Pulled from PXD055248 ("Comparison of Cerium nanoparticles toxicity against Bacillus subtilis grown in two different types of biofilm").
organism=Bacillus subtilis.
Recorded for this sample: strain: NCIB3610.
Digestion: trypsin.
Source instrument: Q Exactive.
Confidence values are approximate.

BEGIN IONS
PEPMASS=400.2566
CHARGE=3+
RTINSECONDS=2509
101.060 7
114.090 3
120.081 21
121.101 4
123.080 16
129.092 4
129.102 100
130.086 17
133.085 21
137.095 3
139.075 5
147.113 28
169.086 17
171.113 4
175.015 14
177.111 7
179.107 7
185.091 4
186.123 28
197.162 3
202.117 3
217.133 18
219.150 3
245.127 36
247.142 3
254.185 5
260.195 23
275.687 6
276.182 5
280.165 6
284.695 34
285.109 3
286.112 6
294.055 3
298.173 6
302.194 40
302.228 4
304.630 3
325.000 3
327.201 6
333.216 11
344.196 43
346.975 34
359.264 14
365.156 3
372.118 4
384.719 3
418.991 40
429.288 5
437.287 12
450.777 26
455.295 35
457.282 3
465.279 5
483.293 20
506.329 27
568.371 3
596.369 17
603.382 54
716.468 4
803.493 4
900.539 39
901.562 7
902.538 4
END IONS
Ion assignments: 129.102 -> y1-H2O+ | 603.382 -> y5+ | 344.196 -> PFV internal | 302.194 -> y5++ | 900.539 -> y8+ | 455.295 -> a5+ | 147.113 -> y1+ | 506.329 -> y4+ | 450.777 -> y8++ | 260.195 -> y2+ | 120.081 -> imm. F | 483.293 -> b5+ | 596.369 -> b6+ | 130.086 -> y1-NH3+ | 359.264 -> y3+ | 280.165 -> PSL-H2O internal | 298.173 -> PSL internal | 465.279 -> b5-H2O+ | 171.113 -> b2+ | 803.493 -> y7+ | 716.468 -> y6+
Peptide matches:
* IGKPSLPFVIK (confidence 99%)
Formula: C59H99N13O13
Calculated mass: 1197.7485 Da
Precursor error: -0.5 ppm
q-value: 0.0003
Protein: Uncharacterized protein SkfG (skfG, O31429)
Position in protein: 95-105
Taxon: Bacillus subtilis
Precursor neutral mass: 1197.748 Da